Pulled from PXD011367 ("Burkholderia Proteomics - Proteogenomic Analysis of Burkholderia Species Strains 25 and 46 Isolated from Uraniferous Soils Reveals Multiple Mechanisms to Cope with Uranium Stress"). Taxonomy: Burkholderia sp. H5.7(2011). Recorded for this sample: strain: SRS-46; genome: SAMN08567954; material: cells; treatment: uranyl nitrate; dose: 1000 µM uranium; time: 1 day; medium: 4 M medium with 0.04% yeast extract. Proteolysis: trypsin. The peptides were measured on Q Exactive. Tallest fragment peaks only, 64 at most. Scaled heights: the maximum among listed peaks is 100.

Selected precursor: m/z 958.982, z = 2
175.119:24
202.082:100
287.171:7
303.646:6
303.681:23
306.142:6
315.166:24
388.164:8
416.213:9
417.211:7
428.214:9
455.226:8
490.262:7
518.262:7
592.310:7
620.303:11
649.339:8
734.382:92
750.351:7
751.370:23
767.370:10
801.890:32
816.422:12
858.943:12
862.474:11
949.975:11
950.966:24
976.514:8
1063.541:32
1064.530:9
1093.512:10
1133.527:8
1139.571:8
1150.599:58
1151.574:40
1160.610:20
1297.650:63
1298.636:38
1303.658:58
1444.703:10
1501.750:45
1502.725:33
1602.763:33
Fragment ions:
175.119	y1 +R
490.262	y4 +SVE
734.382	y6 +PF
862.474	y7 +K
976.514	y8 +N
1063.541	y9 +S
1150.599	y10 +S
1297.650	y11 +F
649.339	y11 2+
1444.703	y12 +F
1501.750	y13 +G
751.370	y13 2+
416.213	b4
620.303	b6 +GF
767.370	b7 +F
455.226	b5-H2O
750.351	b7-NH3
592.310	a6
949.975	precursor-H2O 2+
202.082	int SN
315.166	int NIS
417.211	int SSNK
Candidate peptides: {"TNISGFFSSNKPFSVER": "high, 99%"}
Elemental formula: C86H129N23O27
Monoisotopic mass: 1915.9428 Da
Share of listed intensity explained: 59%
Cleavages seen: 10 of 16
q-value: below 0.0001